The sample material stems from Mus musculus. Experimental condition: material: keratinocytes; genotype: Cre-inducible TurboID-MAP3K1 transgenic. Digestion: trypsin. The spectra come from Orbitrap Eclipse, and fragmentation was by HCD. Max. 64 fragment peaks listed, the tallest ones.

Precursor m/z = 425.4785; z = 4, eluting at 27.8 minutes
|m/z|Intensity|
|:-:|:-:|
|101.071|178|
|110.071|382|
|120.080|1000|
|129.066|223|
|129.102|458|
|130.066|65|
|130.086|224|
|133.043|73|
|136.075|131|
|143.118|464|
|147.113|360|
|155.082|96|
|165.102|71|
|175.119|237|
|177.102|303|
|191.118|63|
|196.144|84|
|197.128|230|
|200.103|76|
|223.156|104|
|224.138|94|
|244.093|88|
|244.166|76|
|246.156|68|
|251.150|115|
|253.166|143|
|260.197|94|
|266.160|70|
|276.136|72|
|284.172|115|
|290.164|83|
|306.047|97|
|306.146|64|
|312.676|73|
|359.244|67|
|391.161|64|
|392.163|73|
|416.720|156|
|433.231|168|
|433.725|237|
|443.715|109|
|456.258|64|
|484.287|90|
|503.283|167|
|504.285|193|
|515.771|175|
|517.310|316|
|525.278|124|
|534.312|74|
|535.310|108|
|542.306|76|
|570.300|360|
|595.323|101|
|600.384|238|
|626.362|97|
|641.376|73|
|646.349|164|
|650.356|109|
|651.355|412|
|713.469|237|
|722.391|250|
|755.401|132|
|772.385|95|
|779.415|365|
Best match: [+57.0215]-LRENVFQEHQTLK [possible, 40%]; LRE[+57.0215]NVFQEHQTLK [unlikely, 35%]; something else [unlikely, 25%]
Observed mass: 1697.885 Da
Annotated peaks (top candidate): 147.11 = y1; 260.20 = y2; 626.36 = y5; 755.40 = y6; 515.77 = y8 2+; 456.26 = b3; 570.30 = b4; 129.10 = y1-H2O; 130.09 = y1-NH3; 433.23 = y7-H2O 2+; 433.73 = y7-NH3 2+; 651.36 = b5-H2O; 143.12 = a1; 542.31 = a4; 101.07 = immonium Q; 110.07 = immonium H; 120.08 = immonium F